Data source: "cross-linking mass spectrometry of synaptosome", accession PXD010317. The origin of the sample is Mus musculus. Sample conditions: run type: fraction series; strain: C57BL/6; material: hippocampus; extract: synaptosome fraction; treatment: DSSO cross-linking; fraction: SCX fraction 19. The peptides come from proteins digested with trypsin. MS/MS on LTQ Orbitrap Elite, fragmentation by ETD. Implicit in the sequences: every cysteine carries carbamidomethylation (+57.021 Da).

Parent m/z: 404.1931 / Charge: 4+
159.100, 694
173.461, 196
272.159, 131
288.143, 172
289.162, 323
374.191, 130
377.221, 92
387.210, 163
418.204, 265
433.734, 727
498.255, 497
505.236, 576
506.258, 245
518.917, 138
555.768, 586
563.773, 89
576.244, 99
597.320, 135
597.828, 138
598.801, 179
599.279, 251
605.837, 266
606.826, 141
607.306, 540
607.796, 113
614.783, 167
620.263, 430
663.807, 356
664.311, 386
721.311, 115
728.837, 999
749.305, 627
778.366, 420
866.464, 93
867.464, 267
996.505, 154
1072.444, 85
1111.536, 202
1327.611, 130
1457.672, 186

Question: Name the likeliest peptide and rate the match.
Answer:
1. RDESDEEPPRVER	secure

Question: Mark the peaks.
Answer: 159.100: z1, 272.159: z4++, 288.143: z2, 289.162: c2, 387.210: z3, 418.204: c3, 433.734: z7++, 498.255: z8++, 505.236: c4, 555.768: z9++, 599.279: z10++, 614.783: c10++, 620.263: c5, 663.807: z11++, 664.311: c11++, 721.311: z12++, 728.837: c12++, 749.305: c6, 866.464: z7, 867.464: z7+H, 996.505: z8+H, 1072.444: c9, 1111.536: z9+H, 1327.611: c11

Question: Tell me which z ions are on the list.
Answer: z1, z2, z3, z4, z7, z8, z9, z10, z11 and z12.